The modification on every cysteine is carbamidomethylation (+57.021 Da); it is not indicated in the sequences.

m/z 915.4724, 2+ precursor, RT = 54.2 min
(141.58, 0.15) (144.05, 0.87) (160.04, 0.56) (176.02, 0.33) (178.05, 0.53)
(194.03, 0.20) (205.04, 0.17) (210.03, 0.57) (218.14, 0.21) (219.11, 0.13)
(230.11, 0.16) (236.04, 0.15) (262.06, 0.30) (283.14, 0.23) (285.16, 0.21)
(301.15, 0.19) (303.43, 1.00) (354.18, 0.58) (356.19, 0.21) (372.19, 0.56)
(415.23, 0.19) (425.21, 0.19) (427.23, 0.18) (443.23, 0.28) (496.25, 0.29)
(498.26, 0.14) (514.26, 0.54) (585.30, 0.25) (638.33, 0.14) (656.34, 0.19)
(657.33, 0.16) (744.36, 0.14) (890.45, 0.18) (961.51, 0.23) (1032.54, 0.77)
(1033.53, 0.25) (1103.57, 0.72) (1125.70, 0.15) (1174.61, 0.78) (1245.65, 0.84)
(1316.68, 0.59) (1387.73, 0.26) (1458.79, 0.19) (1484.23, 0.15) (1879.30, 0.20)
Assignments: y9 890.45 | y10 +A 961.51 | y11 +A 1032.54 | y12 +A 1103.57 | y13 +A 1174.61 | y14 +A 1245.65 | y15 +A 1316.68 | y16 +A 1387.73 | b3 +SAA 230.11 | b4 +A 301.15 | b5 +A 372.19 | b6 +A 443.23 | b7 +A 514.26 | b8 +A 585.30 | b9 +A 656.34 | b4-H2O 283.14 | b5-H2O 354.18 | b6-H2O 425.21 | b7-H2O 496.25 | b9-H2O 638.33 | a6 415.23 | internal AAAA 285.16
Interpretation: SAAAAAAAAAAAAAADKSEAAK - very high
Molecular formula: C75H128N24O29
Error: +1.3 ppm
Matched intensity: 55%
Backbone bonds with an ion: 11 of 21
Protein match: SANT domain-containing protein (Dvir\GJ16605, A0A0Q9W733)
Protein positions: 932-953
Species: Drosophila virilis
Order not fixed by the main ion series: S1-A3, A14-K22

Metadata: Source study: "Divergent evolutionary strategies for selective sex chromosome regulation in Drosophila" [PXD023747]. Sample species: Drosophila virilis. The study asks how the dosage compensation complex selects X-chromosome binding sites in Drosophila virilis compared with D. melanogaster. FLAG-tagged virilis MSL2 was affinity-purified and its interacting proteins identified by label-free mass spectrometry against FLAG-only control pull-downs, with 4 biological replicates each. Recorded for this sample: treatment: FLAG-only control pull-down; extract: anti-FLAG affinity purification, on-bead tryptic digest. enzyme=trypsin. Instrument used: Q Exactive HF. Fragmentation used: HCD.